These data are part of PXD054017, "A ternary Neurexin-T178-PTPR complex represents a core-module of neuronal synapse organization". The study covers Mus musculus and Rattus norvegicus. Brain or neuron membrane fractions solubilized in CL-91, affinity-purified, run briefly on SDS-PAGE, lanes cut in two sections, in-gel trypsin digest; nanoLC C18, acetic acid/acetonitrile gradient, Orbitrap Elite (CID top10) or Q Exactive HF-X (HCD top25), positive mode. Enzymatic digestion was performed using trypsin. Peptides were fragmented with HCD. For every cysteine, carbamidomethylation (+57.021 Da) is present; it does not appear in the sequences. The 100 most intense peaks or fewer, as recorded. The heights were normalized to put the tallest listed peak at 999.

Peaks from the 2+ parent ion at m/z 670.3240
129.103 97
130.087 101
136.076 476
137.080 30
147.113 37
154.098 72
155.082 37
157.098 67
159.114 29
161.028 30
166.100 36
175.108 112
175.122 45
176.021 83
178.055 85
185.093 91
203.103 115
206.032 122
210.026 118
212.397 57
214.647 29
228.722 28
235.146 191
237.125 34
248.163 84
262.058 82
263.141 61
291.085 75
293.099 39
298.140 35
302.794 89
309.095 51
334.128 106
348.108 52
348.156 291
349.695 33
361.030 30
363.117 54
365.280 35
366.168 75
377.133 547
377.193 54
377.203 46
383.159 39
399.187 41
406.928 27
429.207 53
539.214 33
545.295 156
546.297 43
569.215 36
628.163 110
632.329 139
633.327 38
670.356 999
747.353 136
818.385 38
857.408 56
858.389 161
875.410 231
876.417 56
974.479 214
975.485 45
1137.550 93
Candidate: TTYVQDSPAETK, secure
Modified residues: none
Formula: C57H90N14O23
Mass error: +2.3 ppm
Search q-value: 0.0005
Source protein: Gamma-aminobutyric acid receptor subunit alpha-3 (Gabra3, P20236)
Protein positions: 437-448
Observed mass: 1338.633 Da
Ion assignments: imm(Y) at 136.076, b3-H2O at 348.156, y8 at 875.410, y9 at 974.479, internal YV-CO at 235.146, y8-NH3 at 858.389, y5 at 545.295, y6 at 632.329, y7 at 747.353, b2 at 203.103, a2 at 175.108, y1-NH3 at 130.087, y1-H2O at 129.103, y10 at 1137.550, b2-H2O at 185.093, y2 at 248.163, b3 at 366.168, internal YV at 263.141, y8 iso1 at 876.417, y8-H2O at 857.408, y8-H2O^2 at 429.207, y3 at 377.203, y9 iso1 at 975.485, y5 iso1 at 546.297, internal PAET at 399.187, y6 iso1 at 633.327, y1 at 147.113, internal PAE at 298.140, imm(Y) iso1 at 137.080